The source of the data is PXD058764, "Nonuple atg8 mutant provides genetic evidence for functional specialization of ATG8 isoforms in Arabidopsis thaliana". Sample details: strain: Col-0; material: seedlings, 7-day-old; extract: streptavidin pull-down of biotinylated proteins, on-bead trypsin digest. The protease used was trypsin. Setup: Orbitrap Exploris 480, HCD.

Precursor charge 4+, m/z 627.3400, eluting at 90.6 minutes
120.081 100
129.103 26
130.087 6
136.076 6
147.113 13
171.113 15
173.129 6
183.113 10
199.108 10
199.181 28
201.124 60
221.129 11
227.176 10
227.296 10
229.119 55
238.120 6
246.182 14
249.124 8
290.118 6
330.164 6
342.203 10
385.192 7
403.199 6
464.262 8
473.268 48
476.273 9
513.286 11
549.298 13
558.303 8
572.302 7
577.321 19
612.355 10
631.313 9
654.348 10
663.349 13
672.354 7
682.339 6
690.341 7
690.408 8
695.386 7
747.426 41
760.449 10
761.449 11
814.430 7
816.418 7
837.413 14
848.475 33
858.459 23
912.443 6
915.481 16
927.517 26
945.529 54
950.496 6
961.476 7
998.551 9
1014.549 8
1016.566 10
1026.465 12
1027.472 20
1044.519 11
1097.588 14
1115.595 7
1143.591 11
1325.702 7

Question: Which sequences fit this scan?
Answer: VETGMIKPGMVVTFAPTGLTTEVK
ID confidence: 0.99

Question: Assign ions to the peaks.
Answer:
120.081  F immonium
129.103  y1-H2O
130.087  y1-NH3
147.113  y1
171.113  int(GL)
199.108  int(PT)
201.124  a2
221.129  int(TF-CO)
229.119  b2
246.182  y2
249.124  int(TF)
290.118  int(TGM)
330.164  b3
385.192  int(PGMV)
403.199  int(TGMI)
464.262  y9-H2O^2
473.268  y9^2
476.273  y4
572.302  b11^2
577.321  y5
631.313  b6
663.349  b13-H2O^2
672.354  b13^2
690.408  y6
747.426  y7
848.475  y8
927.517  y9-H2O
945.529  y9
998.551  y10-H2O
1016.566  y10
1044.519  b10
1115.595  a11
1143.591  b11
1325.702  b13-H2O

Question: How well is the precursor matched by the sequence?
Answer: Error +3.4 ppm vs. calculated m/z 627.3378.